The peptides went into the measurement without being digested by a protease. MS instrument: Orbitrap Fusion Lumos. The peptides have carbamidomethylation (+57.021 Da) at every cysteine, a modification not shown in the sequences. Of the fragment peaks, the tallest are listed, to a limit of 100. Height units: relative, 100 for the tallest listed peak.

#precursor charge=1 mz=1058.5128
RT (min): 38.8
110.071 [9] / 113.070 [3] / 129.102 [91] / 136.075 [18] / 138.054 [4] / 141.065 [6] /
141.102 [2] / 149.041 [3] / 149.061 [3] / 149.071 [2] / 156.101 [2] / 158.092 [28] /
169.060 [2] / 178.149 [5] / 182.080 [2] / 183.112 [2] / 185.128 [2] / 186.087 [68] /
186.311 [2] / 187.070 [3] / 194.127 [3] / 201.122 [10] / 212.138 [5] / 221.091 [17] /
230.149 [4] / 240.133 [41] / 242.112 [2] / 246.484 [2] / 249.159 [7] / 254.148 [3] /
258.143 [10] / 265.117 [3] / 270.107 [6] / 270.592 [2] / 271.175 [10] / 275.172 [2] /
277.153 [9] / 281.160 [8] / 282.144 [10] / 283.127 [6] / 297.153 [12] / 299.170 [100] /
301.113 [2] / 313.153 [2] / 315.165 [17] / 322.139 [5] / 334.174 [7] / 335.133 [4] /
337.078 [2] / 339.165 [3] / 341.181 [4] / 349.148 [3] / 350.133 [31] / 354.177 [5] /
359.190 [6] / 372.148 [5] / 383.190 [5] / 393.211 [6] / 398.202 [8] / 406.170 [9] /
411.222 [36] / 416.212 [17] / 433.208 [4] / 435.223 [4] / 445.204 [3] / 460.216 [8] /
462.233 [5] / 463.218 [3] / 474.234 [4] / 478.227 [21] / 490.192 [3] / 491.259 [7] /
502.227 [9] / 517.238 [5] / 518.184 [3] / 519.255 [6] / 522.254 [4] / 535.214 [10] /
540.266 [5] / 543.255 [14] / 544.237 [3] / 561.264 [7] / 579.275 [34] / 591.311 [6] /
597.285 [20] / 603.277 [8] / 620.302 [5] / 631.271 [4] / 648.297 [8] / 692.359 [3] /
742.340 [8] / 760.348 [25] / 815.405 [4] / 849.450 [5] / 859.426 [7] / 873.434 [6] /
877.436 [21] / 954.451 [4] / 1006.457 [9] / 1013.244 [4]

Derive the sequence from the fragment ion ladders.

For precursor m/z 1058.5128 and charge 1+: neutral mass 1057.506 Da.

We read the y series from the C-terminus, starting from water plus a proton (19.018):
y1 182.080: +163.062 = Y
y2 283.127: +101.047 = T
y3 411.222: +128.095 = K
y4 540.266: +129.044 = E
y5 597.285: +57.019 = G
y6 760.348: +163.063 = Y
y7 873.434: +113.086 = L/I
Spacing between the final y ion and MH+: 185.08 = a gap consistent with A + N, or G + Q

The b-ion series, read from the N-terminus, with a start of 1.007 (one proton):
b2 186.087: +185.080 = a gap consistent with A + N, or G + Q
b3 299.170: +113.083 = L/I
b4 462.233: +163.063 = Y
b5 519.255: +57.022 = G
b6 648.297: +129.042 = E
b8 877.436: +229.139 = a gap consistent with K + T
The whole peptide (MH+ - H2O) lies 163.07 above the last b ion, matching Y

These singly charged ions give only part of the sequence: [185.080]LYGEKTY. Mass does not tell L from I, so L stands for either.

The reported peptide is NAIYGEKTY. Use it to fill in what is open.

185.080 = NA (calculated 185.080)
Whole peptide: calculated 1057.508 Da, measured 1057.506.

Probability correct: 99%
Fragment matches:
136.075 Imm-Y
158.092 a2
169.060 int GE-H2O
182.080 y1
185.128 int AI
186.087 b2
187.070 int GE
212.138 int KT-H2O
221.091 int YG
230.149 int KT
240.133 int EK-H2O
249.159 int IY-CO
258.143 int EK
265.117 y2-H2O
271.175 a3
277.153 int IY
283.127 y2
297.153 int GEK-H2O
299.170 b3
315.165 int GEK
334.174 int IYG
341.181 int EKT-H2O
350.133 int YGE
359.190 int EKT
393.211 y3-H2O
411.222 y3
416.212 int GEKT
445.204 b4-NH3
462.233 b4
463.218 int IYGE
478.227 int YGEK
491.259 a5
502.227 b5-NH3
519.255 b5
522.254 y4-H2O
540.266 y4
579.275 y5-H2O
597.285 y5
620.302 a6
631.271 b6-NH3
648.297 b6
742.340 y6-H2O
760.348 y6
859.426 b8-H2O
873.434 y7
877.436 b8